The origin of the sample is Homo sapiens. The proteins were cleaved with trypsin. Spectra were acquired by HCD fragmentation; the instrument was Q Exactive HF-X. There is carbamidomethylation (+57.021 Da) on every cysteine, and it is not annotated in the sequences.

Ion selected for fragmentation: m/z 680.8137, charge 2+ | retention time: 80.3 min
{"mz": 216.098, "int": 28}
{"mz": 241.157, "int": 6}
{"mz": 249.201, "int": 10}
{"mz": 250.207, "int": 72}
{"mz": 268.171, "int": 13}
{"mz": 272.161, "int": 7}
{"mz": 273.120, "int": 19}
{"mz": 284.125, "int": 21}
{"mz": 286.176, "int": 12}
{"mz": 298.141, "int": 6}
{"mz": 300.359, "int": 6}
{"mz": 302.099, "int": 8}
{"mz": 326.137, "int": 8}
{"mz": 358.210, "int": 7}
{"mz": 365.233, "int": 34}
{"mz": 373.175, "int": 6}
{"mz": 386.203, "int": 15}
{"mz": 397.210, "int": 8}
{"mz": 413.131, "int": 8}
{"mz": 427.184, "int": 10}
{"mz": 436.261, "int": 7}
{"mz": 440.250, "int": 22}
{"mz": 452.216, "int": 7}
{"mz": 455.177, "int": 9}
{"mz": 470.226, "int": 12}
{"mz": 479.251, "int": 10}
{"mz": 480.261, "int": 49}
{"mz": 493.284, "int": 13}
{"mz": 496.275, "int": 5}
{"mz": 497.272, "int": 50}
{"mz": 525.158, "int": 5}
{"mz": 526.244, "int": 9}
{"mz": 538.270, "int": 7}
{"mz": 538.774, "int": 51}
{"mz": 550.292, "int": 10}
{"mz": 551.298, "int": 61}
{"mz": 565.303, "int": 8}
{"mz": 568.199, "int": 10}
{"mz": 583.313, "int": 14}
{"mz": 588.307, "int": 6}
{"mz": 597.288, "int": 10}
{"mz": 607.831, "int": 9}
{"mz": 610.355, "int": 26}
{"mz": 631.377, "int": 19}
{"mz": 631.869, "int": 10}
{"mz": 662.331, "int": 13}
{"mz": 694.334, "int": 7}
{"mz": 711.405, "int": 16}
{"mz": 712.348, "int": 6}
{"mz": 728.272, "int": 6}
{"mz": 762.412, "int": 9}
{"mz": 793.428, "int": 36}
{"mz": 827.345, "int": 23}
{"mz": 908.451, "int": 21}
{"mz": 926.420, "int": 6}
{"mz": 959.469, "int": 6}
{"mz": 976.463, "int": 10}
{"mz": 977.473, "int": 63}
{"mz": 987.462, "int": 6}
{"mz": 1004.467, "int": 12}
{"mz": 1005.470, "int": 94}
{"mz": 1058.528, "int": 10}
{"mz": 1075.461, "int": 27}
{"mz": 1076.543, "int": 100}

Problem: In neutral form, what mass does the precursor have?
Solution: Computed: 1359.613 Da. Method: (m/z − 1.00728) × 2.

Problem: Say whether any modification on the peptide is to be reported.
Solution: Yes, the following: phosphorylation on S4 and a SILAC label on K12.

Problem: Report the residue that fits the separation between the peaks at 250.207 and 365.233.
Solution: Difference 115.026, in line with aspartate (D) (residue mass 115.027).

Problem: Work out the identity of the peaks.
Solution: 250.207 (y2), 365.233 (y3), 480.261 (y4), 551.298 (y5), 793.428 (y7), 908.451 (y8), 286.176 (b3), 568.199 (b5), 662.331 (y6-H2O), 977.473 (y9-H3PO4), 1076.543 (y10-H3PO4), 538.774 (y10-H3PO4++), 588.307 (y11-H3PO4++), 470.226 (b5-H3PO4), 583.313 (b6-H3PO4), 712.348 (b7-H3PO4), 302.099 (internal-ADD), 525.158 (internal-S(+79.97)DLE)

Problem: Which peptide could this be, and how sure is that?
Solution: SVVS(+79.97)DLEADDVK(+4.03)
ID confidence: 99%

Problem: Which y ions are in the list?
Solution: y2, y3, y4, y5, y7 and y8.

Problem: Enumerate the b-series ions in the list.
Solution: b3 and b5.

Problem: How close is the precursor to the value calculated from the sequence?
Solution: The calculated m/z is 680.8127, so the error is +1.5 ppm.